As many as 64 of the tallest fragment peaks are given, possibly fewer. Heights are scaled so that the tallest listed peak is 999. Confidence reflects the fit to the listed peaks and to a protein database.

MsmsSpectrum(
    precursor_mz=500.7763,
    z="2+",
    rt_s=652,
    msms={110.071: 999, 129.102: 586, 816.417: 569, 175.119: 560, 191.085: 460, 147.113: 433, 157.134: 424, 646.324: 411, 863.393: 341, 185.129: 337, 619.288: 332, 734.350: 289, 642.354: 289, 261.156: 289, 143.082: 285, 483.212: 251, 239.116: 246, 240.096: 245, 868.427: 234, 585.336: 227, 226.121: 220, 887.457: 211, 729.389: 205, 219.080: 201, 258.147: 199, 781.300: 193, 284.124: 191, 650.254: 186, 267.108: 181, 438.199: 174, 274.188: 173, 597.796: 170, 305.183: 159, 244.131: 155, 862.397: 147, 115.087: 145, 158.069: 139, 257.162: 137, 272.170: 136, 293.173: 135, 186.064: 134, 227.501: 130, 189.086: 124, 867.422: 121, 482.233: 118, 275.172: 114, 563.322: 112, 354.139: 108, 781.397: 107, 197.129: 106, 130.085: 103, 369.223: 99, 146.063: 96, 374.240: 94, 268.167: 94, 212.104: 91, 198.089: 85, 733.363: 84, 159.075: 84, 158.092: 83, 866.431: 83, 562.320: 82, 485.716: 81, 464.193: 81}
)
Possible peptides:
1) LASSGPGGNLK, 0.98
Formula: C42H73N13O15
Monoisotopic mass: 999.5349 Da
Mass error: +3.1 ppm
Explained intensity: 27%
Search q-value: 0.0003
Marked peaks:
y1-H2O	129.102
y1-NH3	130.085
y1	147.113
a2	157.134
b2	185.129
int. GPG	212.104
y6^2	293.173
y3	374.240
y6	585.336
y7	642.354
y8	729.389
y9	816.417
y10	887.457

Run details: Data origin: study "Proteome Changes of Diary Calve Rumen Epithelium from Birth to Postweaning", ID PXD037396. The specimen is from Bos taurus. Sample conditions: strain: Holstein; material: rumen epithelium. Peptides were generated by digestion with trypsin. Which instrument and fragmentation? Q Exactive HF and HCD.